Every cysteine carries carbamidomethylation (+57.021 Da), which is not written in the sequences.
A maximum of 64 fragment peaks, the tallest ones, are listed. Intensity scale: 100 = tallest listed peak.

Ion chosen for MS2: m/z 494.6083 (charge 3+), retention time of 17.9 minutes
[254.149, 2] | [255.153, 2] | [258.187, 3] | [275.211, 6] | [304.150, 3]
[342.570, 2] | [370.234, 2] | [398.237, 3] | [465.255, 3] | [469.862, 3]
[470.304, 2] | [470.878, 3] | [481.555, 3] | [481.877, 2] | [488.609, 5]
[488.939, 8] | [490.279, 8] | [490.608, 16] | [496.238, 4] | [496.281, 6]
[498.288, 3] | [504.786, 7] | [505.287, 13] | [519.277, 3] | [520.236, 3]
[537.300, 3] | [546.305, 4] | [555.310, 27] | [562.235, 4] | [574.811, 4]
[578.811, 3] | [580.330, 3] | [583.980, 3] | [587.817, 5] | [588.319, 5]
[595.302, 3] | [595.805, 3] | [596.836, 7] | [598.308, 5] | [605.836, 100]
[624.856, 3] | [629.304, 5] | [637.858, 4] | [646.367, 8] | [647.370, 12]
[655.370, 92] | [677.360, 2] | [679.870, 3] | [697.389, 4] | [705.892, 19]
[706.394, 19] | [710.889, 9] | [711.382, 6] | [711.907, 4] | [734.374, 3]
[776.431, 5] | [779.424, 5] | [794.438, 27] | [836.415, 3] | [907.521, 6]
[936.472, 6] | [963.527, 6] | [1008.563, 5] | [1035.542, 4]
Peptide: ATVTTTIFKEDKK (prob. 99%)
Calculated mass: 1480.8137 Da | Precursor mass error: -7.2 ppm | Bond coverage: 9 of 12 | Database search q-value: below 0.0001 | Stretches of unproven order: E10-K13
Explained peaks:
- b3-H2O, 254.149
- int TTT, 304.150
- precursor-H2O^3, 488.609
- precursor-NH3^3, 488.939
- y8^2, 504.786
- y4, 519.277
- int FKED, 520.236
- y9-H2O^2, 546.305
- y9^2, 555.310
- b11-H2O^2, 595.302
- b11-H2O^2 M+1, 595.805
- y10-H2O^2, 596.836
- y10^2, 605.836
- y11-H2O^2, 646.367
- y5, 647.370
- y11^2, 655.370
- y12^2, 705.892
- y12^2 M+1, 706.394
- y6-H2O, 776.431
- y6, 794.438
- y7, 907.521
- y8, 1008.563

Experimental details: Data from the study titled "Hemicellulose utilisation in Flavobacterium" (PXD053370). The sample comes from Flavobacterium sp. F52. Sample details: strain: DSM2064 (UW101); material: whole cells; medium: minimal A medium with xyloglucan. Proteolysis was carried out with trypsin. Note that the instrument was Orbitrap Fusion.